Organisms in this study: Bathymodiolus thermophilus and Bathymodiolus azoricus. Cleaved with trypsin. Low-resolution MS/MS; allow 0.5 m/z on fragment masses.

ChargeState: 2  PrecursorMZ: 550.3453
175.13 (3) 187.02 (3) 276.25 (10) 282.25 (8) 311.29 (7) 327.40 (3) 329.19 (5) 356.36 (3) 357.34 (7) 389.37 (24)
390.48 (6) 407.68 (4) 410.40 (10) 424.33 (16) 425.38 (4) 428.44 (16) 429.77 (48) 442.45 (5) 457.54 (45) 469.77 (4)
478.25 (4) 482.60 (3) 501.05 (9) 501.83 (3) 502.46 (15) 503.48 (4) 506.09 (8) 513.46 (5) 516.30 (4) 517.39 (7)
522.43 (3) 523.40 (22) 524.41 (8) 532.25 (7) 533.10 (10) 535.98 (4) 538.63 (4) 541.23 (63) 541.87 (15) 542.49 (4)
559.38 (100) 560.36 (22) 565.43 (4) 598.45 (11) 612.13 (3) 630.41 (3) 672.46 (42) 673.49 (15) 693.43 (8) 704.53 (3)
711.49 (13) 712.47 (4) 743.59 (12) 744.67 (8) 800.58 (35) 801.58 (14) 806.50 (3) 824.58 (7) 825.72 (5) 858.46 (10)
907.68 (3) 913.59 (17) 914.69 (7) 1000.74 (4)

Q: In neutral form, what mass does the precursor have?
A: (m/z − 1.00728) × 2 = 1098.676 Da.

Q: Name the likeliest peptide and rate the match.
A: VSLGALGIITR
P(correct): 99%

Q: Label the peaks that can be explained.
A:
175.13 → y1
276.25 → y2
282.25 → b3-H2O
357.34 → b4
389.37 → y3
390.48 → y3 M+1
410.40 → b5-H2O
428.44 → b5
457.54 → y9++
501.05 → y10++
502.46 → y4
503.48 → y4 M+1
513.46 → a6
523.40 → b6-H2O
524.41 → b6-H2O M+1
541.23 → parent-H2O++
559.38 → y5
560.36 → y5 M+1
598.45 → b7
672.46 → y6
673.49 → y6 M+1
693.43 → b8-H2O
711.49 → b8
712.47 → b8 M+1
743.59 → y7
800.58 → y8
801.58 → y8 M+1
806.50 → b9-H2O
824.58 → b9
825.72 → b9 M+1
907.68 → b10-H2O
913.59 → y9
914.69 → y9 M+1
1000.74 → y10

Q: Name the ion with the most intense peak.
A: m/z 559.38 is assigned as y5, that is, the last 5 residues (GIITR), charge 1+.

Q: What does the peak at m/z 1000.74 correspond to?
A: Ion y10 is the peak at m/z 1000.74: the last 10 residues (SLGALGIITR), charge 1+.

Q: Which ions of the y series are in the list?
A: y1, y2, y3, y4, y5, y6, y7, y8, y9 and y10.

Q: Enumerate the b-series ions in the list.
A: b4, b5, b7, b8 and b9.